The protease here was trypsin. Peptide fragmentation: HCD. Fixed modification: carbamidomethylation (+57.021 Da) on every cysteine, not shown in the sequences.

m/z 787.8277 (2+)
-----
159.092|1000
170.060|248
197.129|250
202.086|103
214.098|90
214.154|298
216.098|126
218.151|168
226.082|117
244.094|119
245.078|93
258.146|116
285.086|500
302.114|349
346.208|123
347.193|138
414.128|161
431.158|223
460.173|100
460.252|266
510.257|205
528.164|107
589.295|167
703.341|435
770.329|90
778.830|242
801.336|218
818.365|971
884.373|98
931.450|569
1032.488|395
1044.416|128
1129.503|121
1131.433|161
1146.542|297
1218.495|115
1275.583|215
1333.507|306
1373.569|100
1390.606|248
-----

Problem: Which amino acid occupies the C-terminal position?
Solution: That is lysine (K).

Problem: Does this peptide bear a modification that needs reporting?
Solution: Negative.

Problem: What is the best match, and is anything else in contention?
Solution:
1. QLDSSCNEMYEAK	very high

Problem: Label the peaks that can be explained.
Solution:
214.154	a2
218.151	y2
347.193	y3
510.257	y4
770.329	y6
778.830	parent-H2O²⁺
884.373	y7
1044.416	y8
1131.433	y9
1218.495	y10
1333.507	y11

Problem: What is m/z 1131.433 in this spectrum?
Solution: m/z 1131.433 is identified as y9, representing the last 9 residues (SCNEMYEAK), charge 1+.

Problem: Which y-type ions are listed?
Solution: y2, y3, y4, y6, y7, y8, y9, y10 and y11.